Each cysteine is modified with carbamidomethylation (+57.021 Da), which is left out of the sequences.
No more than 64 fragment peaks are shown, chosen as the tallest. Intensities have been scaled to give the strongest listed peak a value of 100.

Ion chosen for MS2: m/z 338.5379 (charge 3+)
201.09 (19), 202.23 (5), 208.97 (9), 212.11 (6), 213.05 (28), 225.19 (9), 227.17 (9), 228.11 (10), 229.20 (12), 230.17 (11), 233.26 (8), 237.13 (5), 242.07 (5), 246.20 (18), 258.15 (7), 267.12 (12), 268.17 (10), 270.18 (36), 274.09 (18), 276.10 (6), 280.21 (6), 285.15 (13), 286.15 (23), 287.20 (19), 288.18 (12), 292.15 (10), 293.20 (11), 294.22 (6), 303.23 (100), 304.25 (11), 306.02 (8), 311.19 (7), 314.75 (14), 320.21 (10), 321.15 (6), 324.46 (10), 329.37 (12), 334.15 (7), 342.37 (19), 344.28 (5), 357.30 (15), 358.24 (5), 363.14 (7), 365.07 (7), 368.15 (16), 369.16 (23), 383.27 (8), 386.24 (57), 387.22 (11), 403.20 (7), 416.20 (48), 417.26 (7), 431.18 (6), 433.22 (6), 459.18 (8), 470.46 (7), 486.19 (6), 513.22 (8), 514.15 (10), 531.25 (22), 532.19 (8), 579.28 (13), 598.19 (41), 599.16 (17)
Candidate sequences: {"KTVGPDIGVK": "99%"}
Modified residues: none | Elemental formula: C45H80N12O14 | Calculated mass: 1012.5917 Da | Backbone bonds with an ion: 5 of 9 | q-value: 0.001 | Protein match: Deoxyribose-phosphate aldolase (deoC, P39121) | Position in protein: 172-181 | Protein's organism: Bacillus subtilis | Order taken from the database: K1-G4, V9-K10
What each peak is:
303.23 → y3
386.24 → b4
416.20 → y4
598.19 → b6
369.16 → b4-NH3
531.25 → y5
246.20 → y2
599.16 → b6+i
314.75 → y6(2+)
285.15 → y3-H2O
387.22 → b4+i
532.19 → y5+i
417.26 → y4+i
311.19 → b3-H2O
212.11 → b2-H2O

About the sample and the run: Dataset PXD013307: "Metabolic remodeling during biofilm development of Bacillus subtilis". The sample was obtained from Bacillus subtilis subsp. subtilis NCIB 3610 = ATCC 6051 = DSM 10. Protease: trypsin. Dissociation method: HCD. Fragment tolerance: 0.5 m/z.